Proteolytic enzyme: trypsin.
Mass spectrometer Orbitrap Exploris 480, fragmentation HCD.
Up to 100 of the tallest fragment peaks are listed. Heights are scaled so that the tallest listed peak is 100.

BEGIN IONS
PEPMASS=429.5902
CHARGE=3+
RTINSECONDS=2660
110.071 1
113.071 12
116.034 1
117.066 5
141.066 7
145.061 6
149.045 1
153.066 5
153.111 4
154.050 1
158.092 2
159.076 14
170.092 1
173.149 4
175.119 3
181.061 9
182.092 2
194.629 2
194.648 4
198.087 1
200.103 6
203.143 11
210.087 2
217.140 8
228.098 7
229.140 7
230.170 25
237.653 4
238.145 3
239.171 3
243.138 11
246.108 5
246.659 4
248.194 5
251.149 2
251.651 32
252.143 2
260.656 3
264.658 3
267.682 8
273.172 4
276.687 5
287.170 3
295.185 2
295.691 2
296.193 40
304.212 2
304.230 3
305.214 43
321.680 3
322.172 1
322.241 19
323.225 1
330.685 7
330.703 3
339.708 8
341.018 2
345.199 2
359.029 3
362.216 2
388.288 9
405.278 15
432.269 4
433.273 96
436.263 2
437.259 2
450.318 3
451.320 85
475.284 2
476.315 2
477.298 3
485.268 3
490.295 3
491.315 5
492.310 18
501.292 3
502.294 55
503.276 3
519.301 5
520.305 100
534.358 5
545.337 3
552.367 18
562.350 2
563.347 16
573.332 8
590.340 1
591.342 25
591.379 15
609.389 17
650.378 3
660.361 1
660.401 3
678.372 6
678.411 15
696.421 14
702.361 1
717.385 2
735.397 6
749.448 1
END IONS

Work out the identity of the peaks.
451.320 = y1+, 552.367 = y2+, 276.687 = y2++, 609.389 = y3+, 696.421 = y4+, 433.273 = b1+, 520.305 = b2+, 591.342 = b3+, 678.372 = b4+, 735.397 = b5+, 534.358 = y2-H2O+, 267.682 = y2-H2O++, 591.379 = y3-H2O+, 296.193 = y3-H2O++, 678.411 = y4-H2O+, 339.708 = y4-H2O++, 749.448 = y5-H2O+, 502.294 = b2-H2O+, 503.276 = b2-NH3+, 573.332 = b3-H2O+, 660.361 = b4-H2O+, 717.385 = b5-H2O+, 405.278 = a1+, 492.310 = a2+, 563.347 = a3+, 650.378 = a4+, 117.066 = SG-CO internal, 141.066 = SA-H2O internal, 145.061 = SG internal, 159.076 = SA internal, 228.098 = SAS-H2O internal, 246.108 = SAS internal, 305.214 = cleaved tag

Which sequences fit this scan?
[TMTpro]-QSASGTK[TMTpro] (0.99)

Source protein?
ATP-dependent 6-phosphofructokinase, liver type (PFKL, P17858), residues 557 to 563 (not unique: other genes encoding it, 1).